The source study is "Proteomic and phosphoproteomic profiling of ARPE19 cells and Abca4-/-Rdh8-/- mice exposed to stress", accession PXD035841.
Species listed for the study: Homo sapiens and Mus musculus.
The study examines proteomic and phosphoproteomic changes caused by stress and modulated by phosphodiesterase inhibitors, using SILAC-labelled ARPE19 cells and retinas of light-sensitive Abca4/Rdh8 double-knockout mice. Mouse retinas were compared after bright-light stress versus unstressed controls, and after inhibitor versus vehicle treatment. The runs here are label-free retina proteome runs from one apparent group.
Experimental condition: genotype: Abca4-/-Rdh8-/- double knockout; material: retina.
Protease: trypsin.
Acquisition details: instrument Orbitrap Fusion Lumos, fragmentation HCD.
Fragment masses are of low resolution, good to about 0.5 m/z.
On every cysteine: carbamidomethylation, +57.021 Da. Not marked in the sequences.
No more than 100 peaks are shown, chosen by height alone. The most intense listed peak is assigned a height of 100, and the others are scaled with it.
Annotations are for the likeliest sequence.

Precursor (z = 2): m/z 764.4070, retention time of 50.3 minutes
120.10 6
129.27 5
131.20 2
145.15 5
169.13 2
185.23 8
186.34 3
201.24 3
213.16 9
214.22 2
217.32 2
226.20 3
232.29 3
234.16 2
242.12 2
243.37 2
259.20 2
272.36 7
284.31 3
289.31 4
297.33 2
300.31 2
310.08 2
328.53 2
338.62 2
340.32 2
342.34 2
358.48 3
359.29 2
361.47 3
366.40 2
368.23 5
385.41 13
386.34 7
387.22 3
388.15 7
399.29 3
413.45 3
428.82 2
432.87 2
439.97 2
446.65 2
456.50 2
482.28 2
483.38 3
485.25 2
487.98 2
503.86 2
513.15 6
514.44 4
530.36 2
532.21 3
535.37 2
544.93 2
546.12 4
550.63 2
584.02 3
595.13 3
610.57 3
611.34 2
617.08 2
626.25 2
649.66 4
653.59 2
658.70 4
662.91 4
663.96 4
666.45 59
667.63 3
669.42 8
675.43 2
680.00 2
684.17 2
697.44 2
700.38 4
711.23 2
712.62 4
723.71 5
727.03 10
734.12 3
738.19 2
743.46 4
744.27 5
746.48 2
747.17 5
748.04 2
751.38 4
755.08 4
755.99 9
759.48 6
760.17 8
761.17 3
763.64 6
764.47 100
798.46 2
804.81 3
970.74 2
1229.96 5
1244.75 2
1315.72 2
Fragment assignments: y2 272.36; y3 385.41; y4 456.50; y5 513.15; y7 669.42; y8 798.46; y12 1244.75; y13 1315.72; b2 213.16; b3 284.31; y3-NH3 368.23; b5-H2O 482.28; a2 185.23
Possible peptides:
1) VLAESETEGVGAIPR | 99%
Modifications: none
Elemental formula: C65H110N18O24
Calculated monoisotopic mass: 1526.7940 Da
Bond coverage: 8 of 14
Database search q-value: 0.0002
From protein: G-protein coupled receptor 179 (Gpr179, E9PY61)
Precursor neutral mass: 1526.799 Da
Order taken from the database: V1-L2, E4-T7, G9-V10, P14-R15